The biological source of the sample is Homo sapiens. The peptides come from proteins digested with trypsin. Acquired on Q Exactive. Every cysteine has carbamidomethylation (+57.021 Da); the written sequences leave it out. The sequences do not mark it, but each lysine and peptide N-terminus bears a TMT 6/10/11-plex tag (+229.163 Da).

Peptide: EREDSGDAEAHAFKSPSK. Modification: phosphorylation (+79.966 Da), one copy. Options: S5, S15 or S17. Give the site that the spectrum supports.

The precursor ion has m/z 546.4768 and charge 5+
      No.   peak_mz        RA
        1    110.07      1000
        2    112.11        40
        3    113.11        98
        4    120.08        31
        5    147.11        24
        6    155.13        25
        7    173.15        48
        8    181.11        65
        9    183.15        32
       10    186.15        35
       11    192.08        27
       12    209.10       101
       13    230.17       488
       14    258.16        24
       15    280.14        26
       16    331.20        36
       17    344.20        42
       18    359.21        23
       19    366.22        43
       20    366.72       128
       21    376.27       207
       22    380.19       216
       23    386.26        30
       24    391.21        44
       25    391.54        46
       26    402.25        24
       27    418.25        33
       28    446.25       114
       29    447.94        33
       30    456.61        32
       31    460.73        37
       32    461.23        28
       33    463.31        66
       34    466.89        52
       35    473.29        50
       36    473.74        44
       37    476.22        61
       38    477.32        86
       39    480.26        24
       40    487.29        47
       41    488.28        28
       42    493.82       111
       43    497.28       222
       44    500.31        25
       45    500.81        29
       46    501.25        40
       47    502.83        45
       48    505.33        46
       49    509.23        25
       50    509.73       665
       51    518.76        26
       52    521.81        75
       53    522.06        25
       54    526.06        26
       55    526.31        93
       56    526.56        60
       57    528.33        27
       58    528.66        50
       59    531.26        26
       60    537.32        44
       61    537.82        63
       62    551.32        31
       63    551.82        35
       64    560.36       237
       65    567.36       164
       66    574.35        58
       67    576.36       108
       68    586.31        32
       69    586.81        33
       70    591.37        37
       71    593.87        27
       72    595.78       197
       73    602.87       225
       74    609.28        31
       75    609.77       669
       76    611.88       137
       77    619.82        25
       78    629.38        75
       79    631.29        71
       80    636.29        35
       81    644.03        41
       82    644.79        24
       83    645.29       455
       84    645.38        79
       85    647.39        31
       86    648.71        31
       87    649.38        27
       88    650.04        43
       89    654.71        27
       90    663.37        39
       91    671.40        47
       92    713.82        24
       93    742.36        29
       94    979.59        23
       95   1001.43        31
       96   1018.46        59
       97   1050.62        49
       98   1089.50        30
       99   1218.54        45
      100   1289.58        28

The modification must be on S15, not on S17, to fit y2 at 463.31 and y3 at 560.36. Putting the modification on S15 matches b7^2 at 509.73, b9^2 at 609.77 and b10^2 at 645.29; putting it on S5 does not. The modification lies on S15, hence EREDSGDAEAHAFKS[Phospho]PSK.

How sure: 99%
Peak labels:
* 110.07 = immonium H
* 120.08 = immonium F
* 181.11 = int(AH-CO)
* 209.10 = int(AH)
* 230.17 = intact tag
* 258.16 = b2^2
* 280.14 = int(AHA)
* 359.21 = b1
* 376.27 = y1
* 380.19 = b4^2
* 463.31 = y2
* 476.22 = b11^3
* 493.82 = y5-H3PO4^2
* 505.33 = int(FK)
* 509.73 = b7^2
* 560.36 = y3
* 567.36 = y6-H3PO4^2
* 602.87 = y7-H3PO4^2
* 609.77 = b9^2
* 629.38 = y4-H3PO4
* 636.29 = b10-H2O^2
* 645.29 = b10^2
* 671.40 = y8-H3PO4^2
* 713.82 = b11^2
* 742.36 = b4-NH3
* 1001.43 = b7-NH3
* 1018.46 = b7
* 1089.50 = b8
* 1218.54 = b9
* 1289.58 = b10